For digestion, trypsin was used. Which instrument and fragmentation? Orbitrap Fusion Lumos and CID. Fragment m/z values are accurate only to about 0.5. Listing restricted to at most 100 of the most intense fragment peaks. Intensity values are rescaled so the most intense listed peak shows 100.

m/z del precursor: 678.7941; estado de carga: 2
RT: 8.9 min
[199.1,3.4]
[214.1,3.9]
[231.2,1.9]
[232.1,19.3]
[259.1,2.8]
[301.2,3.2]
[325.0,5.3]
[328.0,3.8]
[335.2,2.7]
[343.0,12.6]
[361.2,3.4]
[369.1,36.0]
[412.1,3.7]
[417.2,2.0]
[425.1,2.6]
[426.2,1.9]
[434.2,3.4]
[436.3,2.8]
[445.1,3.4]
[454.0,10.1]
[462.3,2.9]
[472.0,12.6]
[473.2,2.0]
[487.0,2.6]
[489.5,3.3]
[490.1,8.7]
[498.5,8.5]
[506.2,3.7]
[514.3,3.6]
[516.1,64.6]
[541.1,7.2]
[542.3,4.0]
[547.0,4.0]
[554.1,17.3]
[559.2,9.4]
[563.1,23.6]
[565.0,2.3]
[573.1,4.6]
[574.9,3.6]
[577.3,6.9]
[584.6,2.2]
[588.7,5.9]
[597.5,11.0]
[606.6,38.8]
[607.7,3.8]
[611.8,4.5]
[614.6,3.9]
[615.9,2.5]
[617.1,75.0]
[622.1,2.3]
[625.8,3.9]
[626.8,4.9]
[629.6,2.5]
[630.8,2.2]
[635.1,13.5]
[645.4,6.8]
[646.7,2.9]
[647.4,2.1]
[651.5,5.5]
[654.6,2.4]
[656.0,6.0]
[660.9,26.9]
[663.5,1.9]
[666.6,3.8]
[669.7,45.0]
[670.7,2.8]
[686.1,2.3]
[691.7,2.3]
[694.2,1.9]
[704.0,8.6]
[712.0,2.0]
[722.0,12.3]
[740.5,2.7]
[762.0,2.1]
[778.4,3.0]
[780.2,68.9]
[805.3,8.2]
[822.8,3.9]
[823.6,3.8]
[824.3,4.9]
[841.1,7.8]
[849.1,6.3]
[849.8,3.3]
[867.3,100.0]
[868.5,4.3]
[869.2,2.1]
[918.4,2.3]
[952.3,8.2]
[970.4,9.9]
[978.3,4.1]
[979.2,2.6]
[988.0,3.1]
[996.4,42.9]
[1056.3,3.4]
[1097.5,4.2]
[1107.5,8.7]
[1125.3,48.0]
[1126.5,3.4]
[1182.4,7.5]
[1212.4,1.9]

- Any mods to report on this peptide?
  No reportable modification.

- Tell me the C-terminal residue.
  R (arginine).

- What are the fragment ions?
  369.1 → y3+ +HGR
516.1 → y4+ +F
617.1 → y5+ +T
780.2 → y6+ +Y
867.3 → y7+ +S
996.4 → y8+ +E
498.5 → y8++
1212.4 → y10+ +SE
606.6 → y10++
635.1 → y11++ +G
490.1 → b5+
1182.4 → b11+
978.3 → y8-H2O+
343.0 → b4-H2O+
472.0 → b5-H2O+
559.2 → b6-H2O+
722.0 → b7-H2O+
232.1 → y2+ or b3+
554.1 → y9-H2O++ or b10-H2O++
563.1 → y9++ or b10++
1125.3 → y9+ or b10+
669.7 → precursor-H2O++
473.2 → b5-H2O+ isotope
868.5 → y7+ isotope

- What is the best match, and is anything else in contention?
  SGSEESYTFHGR (high)

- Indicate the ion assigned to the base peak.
  The ion observed at m/z 867.3 is y7+. It represents the last 7 residues (SYTFHGR), charge 1+.

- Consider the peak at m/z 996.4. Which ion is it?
  Identity of m/z 996.4: y8+ - the last 8 residues (ESYTFHGR), charge 1+.

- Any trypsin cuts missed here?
  None were missed.